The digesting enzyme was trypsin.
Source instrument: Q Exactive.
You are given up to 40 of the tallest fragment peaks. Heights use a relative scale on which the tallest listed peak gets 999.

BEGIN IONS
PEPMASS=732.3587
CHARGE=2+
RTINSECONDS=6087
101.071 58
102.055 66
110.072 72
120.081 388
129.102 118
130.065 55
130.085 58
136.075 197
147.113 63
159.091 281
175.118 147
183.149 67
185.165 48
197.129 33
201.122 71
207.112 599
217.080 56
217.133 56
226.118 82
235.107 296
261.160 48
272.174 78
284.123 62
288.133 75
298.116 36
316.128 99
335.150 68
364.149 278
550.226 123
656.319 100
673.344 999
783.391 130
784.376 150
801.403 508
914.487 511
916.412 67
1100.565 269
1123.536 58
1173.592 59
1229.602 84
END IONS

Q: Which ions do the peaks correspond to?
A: 175.118: y1 +R, 335.150: y2 +C(cam), 673.344: y5 +PQI, 801.403: y6 +Q, 914.487: y7 +I, 1100.565: y8 +W, 1229.602: y9 +E, 235.107: b2 +SF, 364.149: b3 +E, 550.226: b4 +W, 656.319: y5-NH3, 784.376: y6-NH3, 207.112: a2, 226.118: internal QP, 288.133: internal EW-CO, 298.116: internal EW-H2O, 316.128: internal EW, 101.071: imm Q, 102.055: imm E, 120.081: imm F, 159.091: imm W

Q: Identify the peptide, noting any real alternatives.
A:
1. SFEWIQPQIC(cam)R 0.99

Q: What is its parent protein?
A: MRH domain-containing protein (MEDL_66244, A0A8S3V980), residues 340 to 350.

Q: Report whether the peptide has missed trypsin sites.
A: Zero missed sites.